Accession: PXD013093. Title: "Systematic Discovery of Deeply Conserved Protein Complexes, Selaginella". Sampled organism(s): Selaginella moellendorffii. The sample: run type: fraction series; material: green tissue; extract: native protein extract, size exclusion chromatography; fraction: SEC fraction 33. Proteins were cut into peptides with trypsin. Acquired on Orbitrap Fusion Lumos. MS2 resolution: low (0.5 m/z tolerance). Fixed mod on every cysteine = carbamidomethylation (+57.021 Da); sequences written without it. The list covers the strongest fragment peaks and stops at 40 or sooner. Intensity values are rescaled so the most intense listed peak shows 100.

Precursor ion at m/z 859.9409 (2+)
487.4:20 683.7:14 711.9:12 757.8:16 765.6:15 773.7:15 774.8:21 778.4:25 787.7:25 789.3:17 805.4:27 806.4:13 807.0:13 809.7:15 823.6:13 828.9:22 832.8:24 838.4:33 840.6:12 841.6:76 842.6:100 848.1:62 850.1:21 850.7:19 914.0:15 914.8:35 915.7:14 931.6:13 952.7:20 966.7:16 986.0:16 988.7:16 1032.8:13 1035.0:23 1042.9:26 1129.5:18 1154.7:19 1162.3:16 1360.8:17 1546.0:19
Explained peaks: 914.8 = y(8) | 805.4 = b(6) | 778.4 = y(13)^2 | 487.4 = y(4) | 1360.8 = b(11) | 915.7 = y(8) 13C | 806.4 = b(6) 13C
Peptide: YYSDYISNLLQAIR
Chance of being right: 0.90
Other possibilities: none close
Modified residues: none
Theoretical neutral mass: 1717.8675 Da
Precursor error: -0.2 ppm
Intensity explained: 16%
Bonds covered: 4 of 13